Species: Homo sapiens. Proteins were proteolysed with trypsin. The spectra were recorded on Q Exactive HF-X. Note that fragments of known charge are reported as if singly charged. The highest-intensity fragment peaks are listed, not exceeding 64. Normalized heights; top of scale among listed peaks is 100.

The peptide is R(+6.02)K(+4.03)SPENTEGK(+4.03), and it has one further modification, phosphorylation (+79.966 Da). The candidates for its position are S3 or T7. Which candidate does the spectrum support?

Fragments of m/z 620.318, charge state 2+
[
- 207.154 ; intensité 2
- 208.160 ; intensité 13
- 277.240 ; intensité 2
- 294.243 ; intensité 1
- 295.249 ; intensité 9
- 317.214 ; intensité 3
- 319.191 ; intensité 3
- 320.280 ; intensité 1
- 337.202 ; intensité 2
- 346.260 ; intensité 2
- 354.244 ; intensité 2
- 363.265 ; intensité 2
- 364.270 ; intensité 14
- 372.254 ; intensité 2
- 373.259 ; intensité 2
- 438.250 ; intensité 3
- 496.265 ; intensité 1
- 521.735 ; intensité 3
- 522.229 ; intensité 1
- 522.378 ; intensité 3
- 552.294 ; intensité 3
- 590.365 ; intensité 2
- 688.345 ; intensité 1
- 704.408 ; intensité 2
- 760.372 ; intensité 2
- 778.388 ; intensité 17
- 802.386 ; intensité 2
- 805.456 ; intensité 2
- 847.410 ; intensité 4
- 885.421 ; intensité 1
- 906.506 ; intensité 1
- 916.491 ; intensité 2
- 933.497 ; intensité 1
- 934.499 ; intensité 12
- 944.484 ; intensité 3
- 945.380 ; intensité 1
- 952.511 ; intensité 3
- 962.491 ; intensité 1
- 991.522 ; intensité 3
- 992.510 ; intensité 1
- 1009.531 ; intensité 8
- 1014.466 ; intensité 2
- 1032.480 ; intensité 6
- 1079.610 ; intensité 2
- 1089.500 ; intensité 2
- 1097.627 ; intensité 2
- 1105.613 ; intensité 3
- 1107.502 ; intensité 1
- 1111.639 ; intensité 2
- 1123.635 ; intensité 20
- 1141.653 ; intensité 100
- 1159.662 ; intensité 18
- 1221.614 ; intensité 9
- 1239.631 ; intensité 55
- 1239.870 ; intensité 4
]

S3 fits y4 at 438.250, y5 at 552.294 and y7 at 778.388; the alternative, T7, fails to. It is on S3, making the peptide R(+6.02)K(+4.03)S(+79.97)PENTEGK(+4.03).

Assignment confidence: 0.99
Labelled peaks: 208.160 = y2 | 337.202 = y3 | 438.250 = y4 | 552.294 = y5 | 778.388 = y7 | 945.380 = y8 | 295.249 = b2 | 688.345 = b5 | 802.386 = b6 | 1032.480 = b8 | 1089.500 = b9 | 319.191 = y3-H2O | 760.372 = y7-H2O | 847.410 = y8-H3PO4 | 277.240 = b2-H2O | 364.270 = b3-H3PO4 | 590.365 = b5-H3PO4 | 704.408 = b6-H3PO4 | 805.456 = b7-H3PO4 | 885.421 = b7-H2O | 934.499 = b8-H3PO4 | 1014.466 = b8-H2O | 991.522 = b9-H3PO4 | 496.265 = b9-H3PO4++ | 1239.631 = p